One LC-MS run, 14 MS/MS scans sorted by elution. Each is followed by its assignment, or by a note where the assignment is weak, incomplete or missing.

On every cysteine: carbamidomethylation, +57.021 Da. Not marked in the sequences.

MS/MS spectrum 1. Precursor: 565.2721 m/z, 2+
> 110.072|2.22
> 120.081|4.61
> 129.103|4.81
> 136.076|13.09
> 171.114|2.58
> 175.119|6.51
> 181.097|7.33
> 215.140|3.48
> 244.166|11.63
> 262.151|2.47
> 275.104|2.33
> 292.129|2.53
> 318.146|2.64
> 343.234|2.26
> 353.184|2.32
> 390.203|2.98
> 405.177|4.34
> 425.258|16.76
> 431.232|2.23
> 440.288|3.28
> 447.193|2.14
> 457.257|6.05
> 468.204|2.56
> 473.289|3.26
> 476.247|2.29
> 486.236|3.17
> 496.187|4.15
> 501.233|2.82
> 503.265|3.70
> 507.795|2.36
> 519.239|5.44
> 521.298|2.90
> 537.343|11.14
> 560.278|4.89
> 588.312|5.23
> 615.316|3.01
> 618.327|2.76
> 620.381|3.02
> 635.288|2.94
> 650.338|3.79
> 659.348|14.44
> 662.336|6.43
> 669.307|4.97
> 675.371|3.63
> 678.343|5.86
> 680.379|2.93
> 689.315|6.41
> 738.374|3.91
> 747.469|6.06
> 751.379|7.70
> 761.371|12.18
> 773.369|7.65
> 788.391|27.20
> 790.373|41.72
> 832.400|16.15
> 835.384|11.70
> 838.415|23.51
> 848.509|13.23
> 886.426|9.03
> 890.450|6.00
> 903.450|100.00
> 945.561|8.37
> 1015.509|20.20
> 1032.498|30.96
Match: YQSTFCVPK
Conf.: 90%
Residues whose order the peaks leave open: Y1-Q2, P8-K9
Marked peaks: 120.081 imm(F) | 129.103 y1-H2O+ | 136.076 imm(Y) | 244.166 y2+ | 275.104 b2-NH3+ | 292.129 b2+ | 343.234 y3+ | 486.236 y4-NH3+ | 503.265 y4+ | 650.338 y5+ | 751.379 y6+ | 838.415 y7+

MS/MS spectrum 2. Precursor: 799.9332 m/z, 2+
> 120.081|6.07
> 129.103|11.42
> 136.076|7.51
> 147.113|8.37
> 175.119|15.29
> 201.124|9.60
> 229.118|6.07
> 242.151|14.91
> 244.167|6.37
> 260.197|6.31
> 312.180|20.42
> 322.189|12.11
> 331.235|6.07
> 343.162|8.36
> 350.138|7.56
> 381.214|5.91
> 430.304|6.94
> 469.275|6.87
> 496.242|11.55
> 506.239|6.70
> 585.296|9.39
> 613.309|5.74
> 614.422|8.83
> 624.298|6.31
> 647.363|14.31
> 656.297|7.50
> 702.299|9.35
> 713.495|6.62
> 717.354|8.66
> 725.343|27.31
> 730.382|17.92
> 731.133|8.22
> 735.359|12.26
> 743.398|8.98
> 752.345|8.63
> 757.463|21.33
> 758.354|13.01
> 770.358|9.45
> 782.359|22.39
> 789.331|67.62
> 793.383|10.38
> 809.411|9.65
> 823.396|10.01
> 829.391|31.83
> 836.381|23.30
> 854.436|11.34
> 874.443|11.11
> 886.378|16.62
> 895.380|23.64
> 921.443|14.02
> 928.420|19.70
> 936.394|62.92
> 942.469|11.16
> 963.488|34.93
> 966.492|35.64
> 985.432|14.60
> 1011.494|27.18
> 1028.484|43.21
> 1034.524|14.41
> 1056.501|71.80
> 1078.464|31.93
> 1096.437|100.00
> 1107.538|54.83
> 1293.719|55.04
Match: LQAM(ox)DSSHVALVALK
Conf.: 90%
Protein match: DNA sliding clamp PCNA (BN1205_004340, B9PPR0) | Residues whose order the peaks leave open: A3-H8, A10-L11
Marked peaks: 129.103 y1-H2O+ | 147.113 y1+ | 242.151 b2+ | 260.197 y2+ | 331.235 y3+ | 430.304 y4+ | 614.422 y6+ | 713.495 y7+ | 743.398 y14++ | 886.378 b8+ | 921.443 b9-CH4SO+ | 1293.719 y13-CH4SO+
Probably co-isolated: KMQELLQTQDFSK [z=2] - 381.214 y3+ | 496.242 y4+ | 624.298 y5+ | 966.492 y8+

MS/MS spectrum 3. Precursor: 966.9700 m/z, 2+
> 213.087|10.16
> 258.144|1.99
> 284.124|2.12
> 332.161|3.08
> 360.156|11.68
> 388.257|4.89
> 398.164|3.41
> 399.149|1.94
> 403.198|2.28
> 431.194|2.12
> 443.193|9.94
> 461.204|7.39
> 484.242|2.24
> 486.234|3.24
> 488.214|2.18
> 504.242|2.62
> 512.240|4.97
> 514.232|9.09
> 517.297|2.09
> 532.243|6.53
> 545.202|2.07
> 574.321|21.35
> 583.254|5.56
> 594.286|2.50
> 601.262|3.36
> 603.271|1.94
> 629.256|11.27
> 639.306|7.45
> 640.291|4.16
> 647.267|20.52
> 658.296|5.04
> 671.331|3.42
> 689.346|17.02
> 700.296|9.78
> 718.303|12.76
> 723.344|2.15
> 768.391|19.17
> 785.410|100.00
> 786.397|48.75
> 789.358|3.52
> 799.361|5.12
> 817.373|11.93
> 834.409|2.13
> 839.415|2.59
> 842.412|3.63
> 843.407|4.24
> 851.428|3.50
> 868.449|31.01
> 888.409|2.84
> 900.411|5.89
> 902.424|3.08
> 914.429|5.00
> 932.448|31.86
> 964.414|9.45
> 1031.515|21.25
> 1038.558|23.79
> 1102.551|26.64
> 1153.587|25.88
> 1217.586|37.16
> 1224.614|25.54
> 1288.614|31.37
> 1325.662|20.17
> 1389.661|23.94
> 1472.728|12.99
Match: IAPDFTADAVM(ox)PNGEIQK
Conf.: 90%
Protein match: Peroxiredoxin 3 (BN1205_025170, A0A0F7V1V9) | Residues whose order the peaks leave open: I1-F5, P12-N13, I16-K18
Marked peaks: 213.087 int. PD | 258.144 y2-NH3+ | 284.124 int. APD | 360.156 int. PDF | 388.257 y3+ | 398.164 int. PNGE | 431.194 int. APDF | 461.204 int. PDFT | 517.297 y4+ | 574.321 y5+ | 639.306 int. PNGEIQ | 647.267 int. PDFTAD | 671.331 y6-NH3+ | 768.391 y7-NH3+ | 785.410 y7+ | 817.373 y15-H2O++ | 868.449 y8-CH4SO+ | 902.424 b9+ | 914.429 y8-H2O+ | 932.448 y8+ | 1031.515 y9+ | 1038.558 y10-CH4SO+ | 1102.551 y10+ | 1153.587 y11-CH4SO+ | 1217.586 y11+ | 1224.614 y12-CH4SO+ | 1288.614 y12+ | 1325.662 y13-CH4SO+ | 1389.661 y13+ | 1472.728 y14-CH4SO+

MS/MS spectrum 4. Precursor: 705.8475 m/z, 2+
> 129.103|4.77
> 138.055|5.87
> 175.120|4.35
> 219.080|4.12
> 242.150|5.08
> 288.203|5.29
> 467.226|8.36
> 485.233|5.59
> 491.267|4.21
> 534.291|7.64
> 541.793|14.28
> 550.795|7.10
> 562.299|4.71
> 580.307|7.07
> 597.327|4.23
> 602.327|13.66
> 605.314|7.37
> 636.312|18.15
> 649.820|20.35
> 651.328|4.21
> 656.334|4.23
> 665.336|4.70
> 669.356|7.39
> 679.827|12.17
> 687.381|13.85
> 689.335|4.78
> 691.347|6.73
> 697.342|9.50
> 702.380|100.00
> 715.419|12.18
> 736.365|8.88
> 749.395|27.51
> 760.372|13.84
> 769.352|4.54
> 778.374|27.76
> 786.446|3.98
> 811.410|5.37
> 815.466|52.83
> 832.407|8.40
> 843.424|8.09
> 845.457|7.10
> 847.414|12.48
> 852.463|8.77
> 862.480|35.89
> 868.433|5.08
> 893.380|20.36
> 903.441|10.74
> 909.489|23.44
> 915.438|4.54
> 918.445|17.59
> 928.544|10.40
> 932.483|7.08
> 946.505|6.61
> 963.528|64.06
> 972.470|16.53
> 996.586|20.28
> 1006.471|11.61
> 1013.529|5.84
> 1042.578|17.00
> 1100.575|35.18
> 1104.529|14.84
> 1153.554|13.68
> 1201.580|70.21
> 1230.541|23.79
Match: M(ox)YHTLLGEAGFR
Conf.: 99%
Residues whose order the peaks leave open: M1-Y2, E8-F11
Marked peaks: 175.120 y1+ | 541.793 y10-H2O++ | 550.795 y10++ | 636.312 y6+ | 697.342 precursor-NH3++ | 749.395 y7+ | 832.407 b7+ | 845.457 y8-NH3+ | 862.480 y8+ | 946.505 y9-NH3+ | 963.528 y9+ | 1100.575 y10+
Probably co-isolated: GALQNIIPASTGAAK [z=2] - 242.150 b3+ | 534.291 y6+ | 702.380 y8+ | 815.466 y9+ | 928.544 y10+

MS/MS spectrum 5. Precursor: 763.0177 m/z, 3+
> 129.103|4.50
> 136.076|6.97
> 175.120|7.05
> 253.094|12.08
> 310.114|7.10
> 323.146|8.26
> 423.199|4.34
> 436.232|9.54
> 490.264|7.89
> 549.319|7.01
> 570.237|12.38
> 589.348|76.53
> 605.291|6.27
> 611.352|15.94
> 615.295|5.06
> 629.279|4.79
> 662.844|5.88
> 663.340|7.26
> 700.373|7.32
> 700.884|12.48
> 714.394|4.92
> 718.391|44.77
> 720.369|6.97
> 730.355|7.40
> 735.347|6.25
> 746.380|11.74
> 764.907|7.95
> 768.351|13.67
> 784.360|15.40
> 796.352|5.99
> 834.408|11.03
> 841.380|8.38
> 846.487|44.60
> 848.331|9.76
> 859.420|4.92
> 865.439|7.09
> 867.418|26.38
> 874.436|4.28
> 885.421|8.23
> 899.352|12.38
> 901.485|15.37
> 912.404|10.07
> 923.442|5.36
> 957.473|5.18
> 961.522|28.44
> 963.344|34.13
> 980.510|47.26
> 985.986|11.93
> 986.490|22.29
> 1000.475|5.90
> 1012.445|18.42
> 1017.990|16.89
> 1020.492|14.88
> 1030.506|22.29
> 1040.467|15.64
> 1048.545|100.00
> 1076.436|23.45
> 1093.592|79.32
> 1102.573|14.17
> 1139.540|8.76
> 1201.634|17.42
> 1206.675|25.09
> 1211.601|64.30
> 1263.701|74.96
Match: DHGLM(ox)YDDLYSDKEPVFAR
Conf.: 99%
Protein match: Ubiquinol-cytochrome c reductase (BN1205_082510, B9PTW7) | Residues whose order the peaks leave open: D1-H2, Y6-D7, P15-A18
Marked peaks: 136.076 imm(Y) | 175.120 y1+ | 253.094 b2+ | 310.114 b3+ | 423.199 b4+ | 570.237 b5+ | 589.348 y5+ | 662.844 y11++ | 663.340 y11++ 13C | 700.373 y6-H2O+ | 718.391 y6+ | 720.369 y12++ | 846.487 y7+ | 848.331 b7+ | 859.420 y14++ | 899.352 b8-CH4SO+ | 961.522 y8+ | 963.344 b8+ | 985.986 y17-CH4SO++ | 986.490 y17-CH4SO++ 13C | 1012.445 b17-H2O++ | 1017.990 y17++ | 1048.545 y9+ | 1076.436 b9+ | 1211.601 y10+

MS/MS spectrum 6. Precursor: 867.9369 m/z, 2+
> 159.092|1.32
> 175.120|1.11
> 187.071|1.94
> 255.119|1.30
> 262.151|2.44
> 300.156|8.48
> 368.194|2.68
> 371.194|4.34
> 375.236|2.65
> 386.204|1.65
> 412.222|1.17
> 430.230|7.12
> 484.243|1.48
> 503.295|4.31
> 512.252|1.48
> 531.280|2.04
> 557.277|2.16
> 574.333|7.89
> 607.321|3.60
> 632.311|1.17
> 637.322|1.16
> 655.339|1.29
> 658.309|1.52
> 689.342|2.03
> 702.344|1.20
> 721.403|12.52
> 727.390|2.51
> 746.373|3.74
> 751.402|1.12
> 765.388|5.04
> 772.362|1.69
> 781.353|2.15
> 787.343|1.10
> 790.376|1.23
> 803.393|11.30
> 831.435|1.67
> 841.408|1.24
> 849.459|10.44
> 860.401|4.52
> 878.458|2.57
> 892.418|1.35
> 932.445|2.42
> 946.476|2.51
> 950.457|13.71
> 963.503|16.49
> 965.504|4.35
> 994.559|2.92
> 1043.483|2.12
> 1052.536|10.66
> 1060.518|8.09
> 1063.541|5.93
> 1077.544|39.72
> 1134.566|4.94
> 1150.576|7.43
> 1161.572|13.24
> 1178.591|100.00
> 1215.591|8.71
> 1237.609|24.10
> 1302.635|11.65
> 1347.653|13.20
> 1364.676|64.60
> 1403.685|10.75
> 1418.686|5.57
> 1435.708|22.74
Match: DALAWTNNQFAQISR
Conf.: 99%
Protein match: Uncharacterized protein (BN1205_030190, B9QN06) | Residues whose order the peaks leave open: D1-A2
Marked peaks: 159.092 imm(W) | 175.120 y1+ | 187.071 b2+ | 262.151 y2+ | 300.156 b3+ | 371.194 b4+ | 375.236 y3+ | 503.295 y4+ | 557.277 b5+ | 574.333 y5+ | 721.403 y6+ | 772.362 b7+ | 849.459 y7+ | 946.476 y8-NH3+ | 963.503 y8+ | 1060.518 y9-NH3+ | 1077.544 y9+ | 1161.572 y10-NH3+ | 1178.591 y10+ | 1347.653 y11-NH3+ | 1364.676 y11+ | 1418.686 y12-NH3+ | 1435.708 y12+
Probably co-isolated: M(ox)DATSYSSIASEFGVR [z=2] - 607.321 y5+ | 765.388 y7+ | 965.504 y9+ | 1052.536 y10+ | 1302.635 y12+ | 1403.685 y13+

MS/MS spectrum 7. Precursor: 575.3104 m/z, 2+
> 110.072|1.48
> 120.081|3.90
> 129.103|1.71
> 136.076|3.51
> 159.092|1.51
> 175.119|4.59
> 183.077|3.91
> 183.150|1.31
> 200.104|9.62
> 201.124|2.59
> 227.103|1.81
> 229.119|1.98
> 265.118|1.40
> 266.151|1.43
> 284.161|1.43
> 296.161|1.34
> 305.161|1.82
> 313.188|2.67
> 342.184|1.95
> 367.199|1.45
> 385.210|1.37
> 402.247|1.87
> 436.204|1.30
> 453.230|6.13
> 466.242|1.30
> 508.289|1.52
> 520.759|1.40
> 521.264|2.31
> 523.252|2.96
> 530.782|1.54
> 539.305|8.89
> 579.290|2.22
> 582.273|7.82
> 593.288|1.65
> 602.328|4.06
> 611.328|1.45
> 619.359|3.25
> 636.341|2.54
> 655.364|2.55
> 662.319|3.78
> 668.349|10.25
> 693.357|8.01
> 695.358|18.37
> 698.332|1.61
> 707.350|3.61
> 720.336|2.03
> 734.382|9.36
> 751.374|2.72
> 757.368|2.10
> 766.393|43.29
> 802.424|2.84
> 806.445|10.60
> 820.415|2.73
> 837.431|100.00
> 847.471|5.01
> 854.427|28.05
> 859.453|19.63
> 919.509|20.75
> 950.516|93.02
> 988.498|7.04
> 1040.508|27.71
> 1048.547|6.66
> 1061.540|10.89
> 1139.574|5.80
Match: AQIAALEMFR
Conf.: 99%
Protein match: Elongation factor Tu (BN1205_072470, B9PLT1) | Residues whose order the peaks leave open: A1-Q2, M8-F9
Marked peaks: 120.081 imm(F) | 175.119 y1+ | 183.077 b2-NH3+ | 200.104 b2+ | 296.161 b3-NH3+ | 305.161 y2-NH3+ | 313.188 b3+ | 367.199 b4-NH3+ | 385.210 int. AALE | 436.204 y3-NH3+ | 453.230 y3+ | 530.782 y9-H2O++ | 582.273 y4+ | 695.358 y5+ | 766.393 y6+ | 837.431 y7+ | 950.516 y8+ | 1061.540 y9-NH3+

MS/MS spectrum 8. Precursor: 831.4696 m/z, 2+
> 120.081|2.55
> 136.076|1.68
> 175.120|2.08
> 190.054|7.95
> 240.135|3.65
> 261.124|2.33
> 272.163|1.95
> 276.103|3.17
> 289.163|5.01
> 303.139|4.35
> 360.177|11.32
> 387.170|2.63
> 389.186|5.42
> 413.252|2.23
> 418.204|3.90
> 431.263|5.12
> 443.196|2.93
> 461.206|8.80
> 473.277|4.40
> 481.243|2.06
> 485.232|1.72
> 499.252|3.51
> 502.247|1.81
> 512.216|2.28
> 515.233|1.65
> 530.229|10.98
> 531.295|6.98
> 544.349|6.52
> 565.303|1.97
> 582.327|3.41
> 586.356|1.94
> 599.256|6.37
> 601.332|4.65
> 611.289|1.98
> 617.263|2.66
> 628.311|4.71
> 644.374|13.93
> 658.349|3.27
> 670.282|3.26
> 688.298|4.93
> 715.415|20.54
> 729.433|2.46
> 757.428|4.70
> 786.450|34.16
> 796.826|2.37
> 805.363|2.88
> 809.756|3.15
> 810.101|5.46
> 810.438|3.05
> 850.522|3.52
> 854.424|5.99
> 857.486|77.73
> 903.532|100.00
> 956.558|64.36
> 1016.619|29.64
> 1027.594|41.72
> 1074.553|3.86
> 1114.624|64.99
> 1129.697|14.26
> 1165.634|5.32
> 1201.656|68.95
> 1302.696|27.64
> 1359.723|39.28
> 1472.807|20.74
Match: GTVM(ox)QLIPYVIQGVK
Conf.: 90%
Protein match: Inosine-5'-monophosphate dehydrogenase (Q4VRV8) | Residues whose order the peaks leave open: G1-Q5, P8-V10, G13-K15
Marked peaks: 136.076 imm(Y) | 240.135 b3-H2O+ | 387.170 b4-H2O+ | 389.186 int. M(ox)QL | 413.252 y4-H2O+ | 431.263 y4+ | 473.277 int. IPYV | 515.233 b5-H2O+ | 544.349 y5+ | 582.327 b6-CH4SO+ | 601.332 int. PYVIQ | 628.311 b6-H2O+ | 903.532 y8+ | 1016.619 y9+ | 1129.697 y10+ | 1359.723 b12+

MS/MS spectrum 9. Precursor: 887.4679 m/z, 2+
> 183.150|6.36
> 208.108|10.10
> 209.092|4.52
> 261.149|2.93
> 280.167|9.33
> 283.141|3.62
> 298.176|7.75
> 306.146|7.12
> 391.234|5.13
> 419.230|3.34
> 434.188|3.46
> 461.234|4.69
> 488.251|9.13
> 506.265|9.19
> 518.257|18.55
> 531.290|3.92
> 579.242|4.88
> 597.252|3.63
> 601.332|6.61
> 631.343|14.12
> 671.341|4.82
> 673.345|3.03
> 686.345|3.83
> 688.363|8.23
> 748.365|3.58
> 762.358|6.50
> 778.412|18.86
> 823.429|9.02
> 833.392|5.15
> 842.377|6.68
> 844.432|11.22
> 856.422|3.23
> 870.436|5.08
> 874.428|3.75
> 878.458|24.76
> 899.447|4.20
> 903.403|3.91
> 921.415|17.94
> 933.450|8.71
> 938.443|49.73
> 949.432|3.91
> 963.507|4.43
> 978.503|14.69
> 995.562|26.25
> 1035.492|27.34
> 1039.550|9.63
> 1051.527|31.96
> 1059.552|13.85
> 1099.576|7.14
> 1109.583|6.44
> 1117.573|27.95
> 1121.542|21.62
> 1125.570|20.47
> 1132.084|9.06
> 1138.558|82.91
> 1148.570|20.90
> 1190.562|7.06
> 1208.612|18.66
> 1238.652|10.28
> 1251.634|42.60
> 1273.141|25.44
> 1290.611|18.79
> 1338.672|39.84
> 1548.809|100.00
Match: QPPLSLSLCFLGNEAK
Conf.: 99%
Residues whose order the peaks leave open: P3-L4, N13-K16
Marked peaks: 208.108 b2-H2O+ | 209.092 b2-NH3+ | 280.167 int. PLS-H2O | 298.176 int. PLS | 306.146 b3-NH3+ | 419.230 b4-NH3+ | 461.234 y4+ | 506.265 b5-NH3+ | 518.257 y5+ | 631.343 y6+ | 778.412 y7+ | 823.429 y15++ | 878.458 precursor-H2O++ | 921.415 y8-NH3+ | 938.443 y8+ | 978.503 b9-H2O+ | 1051.527 y9+ | 1121.542 y10-NH3+ | 1125.570 b10-H2O+ | 1138.558 y10+ | 1238.652 b11-H2O+ | 1251.634 y11+ | 1338.672 y12+ | 1548.809 y14+

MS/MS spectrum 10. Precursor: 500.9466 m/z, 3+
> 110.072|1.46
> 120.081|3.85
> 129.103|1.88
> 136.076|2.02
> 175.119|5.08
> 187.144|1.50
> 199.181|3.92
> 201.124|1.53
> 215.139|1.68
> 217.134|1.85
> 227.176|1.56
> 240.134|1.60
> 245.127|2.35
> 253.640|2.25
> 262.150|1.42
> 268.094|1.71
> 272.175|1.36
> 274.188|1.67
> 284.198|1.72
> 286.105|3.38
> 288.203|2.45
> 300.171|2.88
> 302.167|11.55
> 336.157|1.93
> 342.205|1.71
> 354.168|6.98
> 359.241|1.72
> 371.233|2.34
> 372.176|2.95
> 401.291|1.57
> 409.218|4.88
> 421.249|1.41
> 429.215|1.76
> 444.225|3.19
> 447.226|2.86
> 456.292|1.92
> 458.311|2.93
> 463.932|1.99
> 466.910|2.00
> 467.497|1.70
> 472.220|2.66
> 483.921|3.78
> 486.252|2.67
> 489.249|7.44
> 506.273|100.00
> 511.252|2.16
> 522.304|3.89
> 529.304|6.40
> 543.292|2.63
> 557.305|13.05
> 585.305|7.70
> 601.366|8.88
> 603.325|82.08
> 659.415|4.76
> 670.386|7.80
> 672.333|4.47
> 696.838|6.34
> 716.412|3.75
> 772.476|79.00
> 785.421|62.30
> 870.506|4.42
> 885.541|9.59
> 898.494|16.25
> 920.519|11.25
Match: KEWLLDLPPFSR
Conf.: 99%
Protein match: Uncharacterized protein (BN1205_049070, B9QNT6) | Residues whose order the peaks leave open: K1-W3
Marked peaks: 120.081 imm(F) | 175.119 y1+ | 199.181 int. LL-CO | 227.176 int. LL | 240.134 b2-H2O+ | 245.127 y2-NH3+ | 253.640 y4++ | 262.150 y2+ | 272.175 int. WL-CO | 300.171 int. WL | 302.167 y5++ | 342.205 int. LLD | 409.218 y3+ | 429.215 int. EWL | 444.225 b3+ | 489.249 y4-NH3+ | 506.273 y4+ | 529.304 y9++ | 557.305 b4+ | 603.325 y5+ | 670.386 b5+ | 716.412 y6+ | 785.421 b6+ | 870.506 a7+ | 898.494 b7+

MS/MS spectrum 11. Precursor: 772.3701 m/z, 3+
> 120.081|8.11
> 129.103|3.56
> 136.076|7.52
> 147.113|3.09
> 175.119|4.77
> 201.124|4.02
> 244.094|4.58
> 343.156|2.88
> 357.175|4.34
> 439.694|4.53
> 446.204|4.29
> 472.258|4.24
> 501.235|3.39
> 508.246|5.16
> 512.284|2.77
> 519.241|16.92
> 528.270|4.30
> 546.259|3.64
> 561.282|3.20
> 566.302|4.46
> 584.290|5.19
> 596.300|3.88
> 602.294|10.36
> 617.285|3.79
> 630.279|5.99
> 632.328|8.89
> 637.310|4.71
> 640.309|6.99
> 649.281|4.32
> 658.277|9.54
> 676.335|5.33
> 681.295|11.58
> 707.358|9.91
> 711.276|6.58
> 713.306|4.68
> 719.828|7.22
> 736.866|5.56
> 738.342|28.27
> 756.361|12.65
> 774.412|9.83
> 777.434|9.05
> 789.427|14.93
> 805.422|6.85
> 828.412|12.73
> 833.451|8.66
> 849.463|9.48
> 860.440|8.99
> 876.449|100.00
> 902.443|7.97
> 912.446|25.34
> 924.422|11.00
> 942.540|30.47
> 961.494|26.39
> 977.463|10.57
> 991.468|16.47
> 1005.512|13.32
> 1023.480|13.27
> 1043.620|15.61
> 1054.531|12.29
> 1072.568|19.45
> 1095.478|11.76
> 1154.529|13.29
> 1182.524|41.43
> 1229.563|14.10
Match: VCTALGM(ox)EVLAYDPFINEEK
Conf.: 90%
Protein match: D-3-phosphoglycerate dehydrogenase (BN1205_091750, B9PNE7) | Residues whose order the peaks leave open: V1-G6, M7-A11, P14-F15, N17-E19
Marked peaks: 120.081 imm(F) | 129.103 y1-H2O+ | 136.076 imm(Y) | 147.113 y1+ | 357.175 int. INE | 446.204 int. CTAL | 472.258 int. PFIN | 501.235 y4-H2O+ | 519.241 y4+ | 584.290 b6-H2O+ | 602.294 b6+ | 632.328 y5+ | 876.449 y7+ | 991.468 y8+ | 1154.529 y9+

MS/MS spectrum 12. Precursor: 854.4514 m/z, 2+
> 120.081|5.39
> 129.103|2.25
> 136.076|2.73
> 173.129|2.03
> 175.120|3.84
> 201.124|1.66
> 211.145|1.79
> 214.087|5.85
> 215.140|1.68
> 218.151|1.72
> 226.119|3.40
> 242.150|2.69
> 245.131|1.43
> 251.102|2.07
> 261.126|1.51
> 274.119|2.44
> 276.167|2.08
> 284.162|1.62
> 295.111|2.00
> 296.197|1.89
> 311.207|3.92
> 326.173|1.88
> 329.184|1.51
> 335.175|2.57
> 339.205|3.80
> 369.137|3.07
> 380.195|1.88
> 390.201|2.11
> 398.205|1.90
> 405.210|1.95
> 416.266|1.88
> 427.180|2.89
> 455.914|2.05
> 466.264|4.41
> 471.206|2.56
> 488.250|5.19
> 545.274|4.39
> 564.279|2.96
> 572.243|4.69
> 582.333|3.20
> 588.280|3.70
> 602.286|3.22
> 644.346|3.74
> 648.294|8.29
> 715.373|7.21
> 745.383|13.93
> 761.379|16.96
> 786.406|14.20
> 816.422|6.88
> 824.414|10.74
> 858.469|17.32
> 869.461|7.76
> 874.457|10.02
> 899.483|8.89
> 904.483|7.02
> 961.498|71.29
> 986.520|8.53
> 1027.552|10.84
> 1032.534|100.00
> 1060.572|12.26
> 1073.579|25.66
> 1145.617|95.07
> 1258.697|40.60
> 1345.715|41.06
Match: FSGASLLASLLNEETR
Conf.: 99%
Protein match: Sec7 domain-containing protein (BN1205_069320, V4ZFZ2) | Residues whose order the peaks leave open: F1-A4, N12-E13
Marked peaks: 120.081 imm(F) | 173.129 int. SL-CO | 175.120 y1+ | 201.124 int. SL | 274.119 b3-H2O+ | 276.167 y2+ | 329.184 int. GASL | 405.210 y3+ | 545.274 b6-H2O+ | 648.294 y5+ | 761.379 y6+ | 816.422 b9-H2O+ | 874.457 y7+ | 961.498 y8+ | 1032.534 y9+ | 1145.617 y10+ | 1258.697 y11+ | 1345.715 y12+

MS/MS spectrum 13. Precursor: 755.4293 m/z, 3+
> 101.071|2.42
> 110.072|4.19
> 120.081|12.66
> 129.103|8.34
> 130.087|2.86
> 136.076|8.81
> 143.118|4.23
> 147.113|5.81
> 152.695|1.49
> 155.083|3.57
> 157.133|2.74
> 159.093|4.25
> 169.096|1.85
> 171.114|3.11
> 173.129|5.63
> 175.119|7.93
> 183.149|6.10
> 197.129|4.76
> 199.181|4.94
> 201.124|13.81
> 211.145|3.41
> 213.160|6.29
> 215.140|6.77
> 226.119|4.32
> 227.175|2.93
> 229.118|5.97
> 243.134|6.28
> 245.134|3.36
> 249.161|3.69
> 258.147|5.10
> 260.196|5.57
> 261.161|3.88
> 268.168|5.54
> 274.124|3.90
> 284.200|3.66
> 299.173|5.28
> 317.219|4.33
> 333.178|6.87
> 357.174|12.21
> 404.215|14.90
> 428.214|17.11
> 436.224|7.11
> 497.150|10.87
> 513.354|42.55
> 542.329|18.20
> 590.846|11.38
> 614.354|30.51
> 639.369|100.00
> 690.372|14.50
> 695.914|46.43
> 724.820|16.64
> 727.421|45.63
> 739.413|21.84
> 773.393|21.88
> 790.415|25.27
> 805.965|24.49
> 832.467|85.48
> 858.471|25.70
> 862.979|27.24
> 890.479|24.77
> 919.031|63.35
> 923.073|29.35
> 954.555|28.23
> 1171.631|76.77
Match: DLQALLAARPM(ox)LLDLPLAGEK
Conf.: 90%
Protein match: M16 family peptidase, putative (BN1205_031390, B9QNA3) | Residues whose order the peaks leave open: D1-L2, L5-L15, P16-L17, G19-E20
Marked peaks: 101.071 imm(Q) | 129.103 y1-H2O+ | 130.087 y1-NH3+ | 147.113 y1+ | 201.124 a2+ | 229.118 b2+ | 258.147 y2-H2O+ | 333.178 y3+ | 357.174 b3+ | 404.215 y4+ | 428.214 b4+ | 614.354 y6+ | 919.031 y17++ | 954.555 y18++

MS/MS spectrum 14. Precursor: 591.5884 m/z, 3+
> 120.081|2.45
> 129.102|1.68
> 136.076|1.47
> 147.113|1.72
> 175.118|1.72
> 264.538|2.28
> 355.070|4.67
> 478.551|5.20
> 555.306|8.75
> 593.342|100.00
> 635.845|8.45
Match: LGCGEGGCGACTVM(ox)LSK
Conf.: 60%
Marked peaks: 129.102 y1-H2O+ | 147.113 y1+ | 593.342 y5+

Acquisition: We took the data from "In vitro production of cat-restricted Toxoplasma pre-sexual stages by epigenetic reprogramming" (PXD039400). The study's record names Homo sapiens and Toxoplasma gondii RH. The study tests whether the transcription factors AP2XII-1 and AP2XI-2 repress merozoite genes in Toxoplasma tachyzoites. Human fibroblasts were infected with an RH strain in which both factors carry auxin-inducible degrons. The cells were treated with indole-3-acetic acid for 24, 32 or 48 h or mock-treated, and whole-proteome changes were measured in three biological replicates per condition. Sample conditions: strain: RH AP2XII-1 mAID / AP2XI-2 mAID; material: infected human foreskin fibroblast cells; genotype: AP2XII-1 and AP2XI-2 conditional double knockdown (auxin-inducible degron); treatment: indole-3-acetic acid (AP2 depletion); time: 48 h; medium: DMEM with 10% fetal bovine serum. Digestion protease: trypsin. Analysis was carried out on Q Exactive HF.